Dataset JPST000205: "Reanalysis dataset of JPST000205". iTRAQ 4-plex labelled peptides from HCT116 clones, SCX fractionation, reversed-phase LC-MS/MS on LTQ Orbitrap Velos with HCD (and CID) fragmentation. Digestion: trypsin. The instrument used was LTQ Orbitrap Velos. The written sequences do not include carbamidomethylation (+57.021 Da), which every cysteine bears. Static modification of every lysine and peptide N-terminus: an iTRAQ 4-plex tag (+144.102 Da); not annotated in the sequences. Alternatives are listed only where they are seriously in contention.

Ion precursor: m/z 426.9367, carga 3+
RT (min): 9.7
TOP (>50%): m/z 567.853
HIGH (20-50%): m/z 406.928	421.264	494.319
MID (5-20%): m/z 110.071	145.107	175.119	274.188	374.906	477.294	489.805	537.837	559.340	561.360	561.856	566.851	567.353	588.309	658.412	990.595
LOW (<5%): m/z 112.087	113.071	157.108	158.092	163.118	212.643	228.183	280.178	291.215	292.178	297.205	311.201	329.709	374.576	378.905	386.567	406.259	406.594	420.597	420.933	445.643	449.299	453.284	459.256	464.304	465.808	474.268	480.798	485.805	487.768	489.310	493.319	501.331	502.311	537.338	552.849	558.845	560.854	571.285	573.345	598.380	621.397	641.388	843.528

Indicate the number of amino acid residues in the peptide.
Residues: 7.

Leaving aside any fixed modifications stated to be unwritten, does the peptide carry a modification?
No modifications to list.

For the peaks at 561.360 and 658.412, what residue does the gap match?
Delta = 97.052; match: proline (P) (residue mass 97.053).

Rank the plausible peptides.
1. FGKPNKR (0.98)

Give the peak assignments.
175.119 y1 +R | 561.360 y3 +NK | 658.412 y4 +P | 329.709 y4++ | 465.808 y5++ +K | 494.319 y6++ +G | 292.178 b1 +F | 621.397 b3 +GK | 311.201 b3++ | 552.849 b6++ +PNK | 157.108 y1-H2O | 158.092 y1-NH3 | 641.388 y4-NH3 | 485.805 y6-NH3++ | 420.933 prec-H2O+++ | 421.264 prec-NH3+++ | 112.087 Imm-R-NH3 | 145.107 cleaved tag

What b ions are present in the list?
b1, b3 and b6.

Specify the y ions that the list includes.
y1, y3, y4, y5 and y6.

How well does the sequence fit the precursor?
Referenced to the computed m/z of 426.9384, the error is -4.0 ppm.